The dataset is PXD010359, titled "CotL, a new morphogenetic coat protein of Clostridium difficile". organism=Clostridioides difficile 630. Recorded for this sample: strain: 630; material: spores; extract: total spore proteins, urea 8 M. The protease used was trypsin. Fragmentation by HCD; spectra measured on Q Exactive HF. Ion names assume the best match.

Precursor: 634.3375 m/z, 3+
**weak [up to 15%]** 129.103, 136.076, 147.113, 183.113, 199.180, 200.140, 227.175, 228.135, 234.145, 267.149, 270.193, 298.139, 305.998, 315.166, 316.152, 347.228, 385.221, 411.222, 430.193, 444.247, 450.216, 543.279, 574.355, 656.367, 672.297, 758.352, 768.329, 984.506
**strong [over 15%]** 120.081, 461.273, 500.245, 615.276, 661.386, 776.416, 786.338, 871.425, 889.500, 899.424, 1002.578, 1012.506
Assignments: 147.113 is y1; 234.145 is y2; 347.228 is y3; 461.273 is y4; 574.355 is y5; 661.386 is y6; 776.416 is y7; 889.500 is y8; 1002.578 is y9; 270.193 is b2; 385.221 is b3; 500.245 is b4; 615.276 is b5; 672.297 is b6; 786.338 is b7; 899.424 is b8; 450.216 is b8(2+); 1012.506 is b9; 129.103 is y1-18; 444.247 is y4-17; 768.329 is b7-18; 871.425 is a8; 984.506 is a9; 199.180 is int II-28; 200.140 is int NI-28; 227.175 is int II; 228.135 is int NI; 298.139 is int LDS-18; 315.166 is int SIN; 316.152 is int LDS; 430.193 is int DSIN
Call: RLDDN[+0.9840]GNIILDSINISK
Estimated confidence: 99%
Also possible: none
Molecular formula: C80H137N23O30; Explained intensity: 91%; From protein: Glutamine--fructose-6-phosphate aminotransferase [isomerizing] (glmS, Q18CK9); Protein's organism: Clostridioides difficile; Observed mass: 1899.991 Da; Residues whose order the peaks leave open: R1-L2